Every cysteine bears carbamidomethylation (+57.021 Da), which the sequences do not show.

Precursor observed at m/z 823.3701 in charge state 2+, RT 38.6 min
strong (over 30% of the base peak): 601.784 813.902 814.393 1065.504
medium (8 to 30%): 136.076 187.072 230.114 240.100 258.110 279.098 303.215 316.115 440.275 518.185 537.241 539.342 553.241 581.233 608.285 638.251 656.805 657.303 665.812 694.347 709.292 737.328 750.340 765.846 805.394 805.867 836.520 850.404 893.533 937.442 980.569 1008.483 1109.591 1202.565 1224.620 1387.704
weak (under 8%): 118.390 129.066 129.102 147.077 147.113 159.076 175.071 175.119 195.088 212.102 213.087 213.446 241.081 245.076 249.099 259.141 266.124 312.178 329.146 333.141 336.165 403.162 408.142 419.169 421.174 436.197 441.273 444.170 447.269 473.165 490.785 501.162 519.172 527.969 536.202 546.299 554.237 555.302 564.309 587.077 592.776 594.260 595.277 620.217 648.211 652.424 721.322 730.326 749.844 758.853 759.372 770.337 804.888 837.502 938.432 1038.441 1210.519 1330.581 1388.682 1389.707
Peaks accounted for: 175.119 -> y1 +R | 436.197 -> y3 +CT | 537.241 -> y4 +T | 608.285 -> y5 +A | 737.328 -> y6 +E | 850.404 -> y7 +L | 937.442 -> y8 +S | 1008.483 -> y9 +A | 1065.504 -> y10 +G | 1202.565 -> y11 +H | 601.784 -> y11++ | 665.812 -> y12++ +Q | 730.326 -> y13++ +E | 765.846 -> y14++ +A | 187.072 -> b2 +DA | 316.115 -> b3 +E | 444.170 -> b4 +Q | 581.233 -> b5 +H | 638.251 -> b6 +G | 709.292 -> b7 +A | 1038.441 -> b10 +SLE | 1210.519 -> b12 +AT | 259.141 -> y2-NH3 | 419.169 -> y3-NH3 | 592.776 -> y11-H2O++ | 656.805 -> y12-H2O++ | 657.303 -> y12-NH3++ | 721.322 -> y13-H2O++ | 159.076 -> a2 | 553.241 -> a5 | 266.124 -> HGA internal | 329.146 -> AEQ internal
Peptide: DAEQHGASLEATCTR, near certain
Chemical formula: C64H104N22O27S
Monoisotopic mass: 1644.7162 Da
Mass error: +5.7 ppm
Intensity explained: 41%
Backbone bonds with an ion: 13 of 14
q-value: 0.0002
Species: Nematostella vectensis
Stretches of unproven order: C13-T14

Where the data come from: The origin of the sample is Nematostella vectensis. The proteins were cleaved with trypsin. MS2 spectra: HCD, acquired on Q Exactive.